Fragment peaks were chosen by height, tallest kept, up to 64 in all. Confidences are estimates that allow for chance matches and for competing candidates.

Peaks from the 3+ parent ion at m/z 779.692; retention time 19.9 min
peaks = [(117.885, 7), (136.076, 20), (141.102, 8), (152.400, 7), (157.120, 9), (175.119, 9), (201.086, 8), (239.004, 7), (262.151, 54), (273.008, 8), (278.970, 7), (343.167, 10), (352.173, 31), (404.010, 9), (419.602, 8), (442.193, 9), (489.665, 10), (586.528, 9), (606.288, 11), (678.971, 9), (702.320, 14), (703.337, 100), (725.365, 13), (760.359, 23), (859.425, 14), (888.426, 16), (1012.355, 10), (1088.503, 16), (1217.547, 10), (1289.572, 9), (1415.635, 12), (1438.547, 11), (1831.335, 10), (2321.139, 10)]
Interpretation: K[Carbamidomethyl]YVYNYEAESSSGVPGTADSR
Confidence in the match: very weak, 20%
Not ruled out: [Carbamidomethyl]-KYVYNYEAESSSGVPGTADSR - very weak, 15%
Positional isomers that this scan does not fully resolve.
Precursor neutral mass: 2336.054 Da
Fragment annotation under the best match:
- y1, 175.119
- y2, 262.151
- y6, 606.288
- y7, 703.337
- y7^2, 352.173
- y9, 859.425
- b5, 725.365
- b6, 888.426
- b8, 1088.503
- b9, 1217.547
- y7-18^2, 343.167
- int(EA), 201.086
- int(PGTAD), 442.193
- Imm-Y, 136.076

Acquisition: The protease here was trypsin. Acquired on Q Exactive.